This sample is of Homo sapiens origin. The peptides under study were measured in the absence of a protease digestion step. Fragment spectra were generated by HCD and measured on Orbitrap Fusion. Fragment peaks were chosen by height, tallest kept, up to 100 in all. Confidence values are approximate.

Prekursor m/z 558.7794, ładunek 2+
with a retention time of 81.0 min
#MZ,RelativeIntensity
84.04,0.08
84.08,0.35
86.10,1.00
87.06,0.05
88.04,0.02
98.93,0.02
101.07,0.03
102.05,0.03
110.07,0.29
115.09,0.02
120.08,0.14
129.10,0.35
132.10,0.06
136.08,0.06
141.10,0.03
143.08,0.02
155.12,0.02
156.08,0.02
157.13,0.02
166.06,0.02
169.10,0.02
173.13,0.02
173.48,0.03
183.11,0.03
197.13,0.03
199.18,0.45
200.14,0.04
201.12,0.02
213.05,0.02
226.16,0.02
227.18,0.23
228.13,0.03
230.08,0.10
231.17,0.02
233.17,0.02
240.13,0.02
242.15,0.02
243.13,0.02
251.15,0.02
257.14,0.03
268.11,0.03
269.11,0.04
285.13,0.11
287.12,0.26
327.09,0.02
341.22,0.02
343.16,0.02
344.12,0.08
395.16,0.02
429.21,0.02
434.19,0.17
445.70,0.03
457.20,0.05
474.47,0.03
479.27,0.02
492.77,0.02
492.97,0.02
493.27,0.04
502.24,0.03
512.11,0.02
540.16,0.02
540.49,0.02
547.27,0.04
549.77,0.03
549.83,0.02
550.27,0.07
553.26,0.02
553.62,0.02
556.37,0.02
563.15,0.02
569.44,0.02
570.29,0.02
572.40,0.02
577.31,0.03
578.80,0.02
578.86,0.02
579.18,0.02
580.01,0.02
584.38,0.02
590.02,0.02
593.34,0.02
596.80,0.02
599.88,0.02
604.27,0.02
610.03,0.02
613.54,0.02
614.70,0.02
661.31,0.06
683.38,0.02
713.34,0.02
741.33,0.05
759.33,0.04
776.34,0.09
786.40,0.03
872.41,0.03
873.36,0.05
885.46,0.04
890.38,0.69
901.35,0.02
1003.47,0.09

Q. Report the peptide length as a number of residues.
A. Number of residues: 9.

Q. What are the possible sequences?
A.
- LLNDNIFHM (confidence 0.99)

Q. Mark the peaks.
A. 86.10 is immonium L/I | 890.38 is y7 | 199.18 is a2 | 110.07 is immonium H | 287.12 is y2 | 227.18 is b2 | 434.19 is y3 | 120.08 is immonium F | 285.13 is internal FH | 230.08 is internal ND | 776.34 is y6 | 1003.47 is y8 | 344.12 is internal NDN | 550.27 is parent-NH3^2+ | 661.31 is y5 | 457.20 is internal LNDN | 873.36 is y7-NH3 | 87.06 is immonium N | 200.14 is internal LN-CO | 547.27 is y4 | 269.11 is y2-H2O | 502.24 is y8^2+ | 228.13 is internal LN | 549.77 is parent-H2O^2+ | 257.14 is internal FH-CO | 445.70 is y7^2+ | 343.16 is internal LND | 341.22 is b3 | 570.29 is b5 | 553.26 is b5-NH3 | 683.38 is b6 | 88.04 is immonium D